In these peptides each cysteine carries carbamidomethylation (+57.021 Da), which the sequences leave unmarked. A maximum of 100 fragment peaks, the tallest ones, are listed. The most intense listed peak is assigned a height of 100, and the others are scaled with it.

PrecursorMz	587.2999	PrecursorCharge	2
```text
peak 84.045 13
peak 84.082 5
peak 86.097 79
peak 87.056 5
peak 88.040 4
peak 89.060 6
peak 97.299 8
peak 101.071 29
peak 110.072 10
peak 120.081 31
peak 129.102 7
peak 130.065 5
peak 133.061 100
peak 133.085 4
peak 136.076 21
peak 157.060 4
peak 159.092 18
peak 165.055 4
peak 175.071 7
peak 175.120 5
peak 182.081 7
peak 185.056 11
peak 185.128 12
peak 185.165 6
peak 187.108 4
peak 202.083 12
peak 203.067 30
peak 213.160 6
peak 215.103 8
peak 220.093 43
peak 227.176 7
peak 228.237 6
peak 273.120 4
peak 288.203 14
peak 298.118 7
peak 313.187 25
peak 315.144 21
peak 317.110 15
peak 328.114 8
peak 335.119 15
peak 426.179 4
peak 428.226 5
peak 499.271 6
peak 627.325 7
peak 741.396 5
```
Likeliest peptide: IAQWQLVDSN
Match confidence: 0.99
Theoretical neutral mass: 1172.5826 Da; Precursor mass error: +2.3 ppm; Share of listed intensity explained: 71%; Protein: Soluble lytic murein transglycosylase SdpA (sdpA, A0A0H3C7P1); Position in protein: 89-98; Observed mass: 1172.585 Da; Peptide ends: one end was not made by the enzyme; Order not shown by the fragments: I1-A2, L6-V7
Assigned peaks:
133.06 → y1
86.10 → Imm-L/I
220.09 → y2
203.07 → y2-NH3
101.07 → Imm-Q
313.19 → b3
315.14 → int. QW
159.09 → Imm-W
317.11 → y3-H2O
335.12 → y3
84.05 → Imm-Q-NH3
202.08 → y2-H2O
185.13 → b2
215.10 → int. VD
627.33 → b5
213.16 → int. LV
499.27 → b4
185.17 → int. LV-CO
87.06 → Imm-N
428.23 → int. WQL
88.04 → Imm-D
187.11 → int. VD-CO

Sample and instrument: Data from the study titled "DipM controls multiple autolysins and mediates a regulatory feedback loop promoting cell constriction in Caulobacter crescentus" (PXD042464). Species: Caulobacter vibrioides. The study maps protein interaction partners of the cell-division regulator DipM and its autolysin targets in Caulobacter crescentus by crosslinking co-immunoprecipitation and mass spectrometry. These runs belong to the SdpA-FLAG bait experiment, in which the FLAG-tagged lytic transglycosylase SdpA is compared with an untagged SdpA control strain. Recorded for this sample: strain: NA1000 derivative; material: cells; extract: anti-FLAG co-immunoprecipitation after formaldehyde crosslinking. Cleaved with trypsin. MS/MS on Q Exactive Plus, fragmentation by HCD.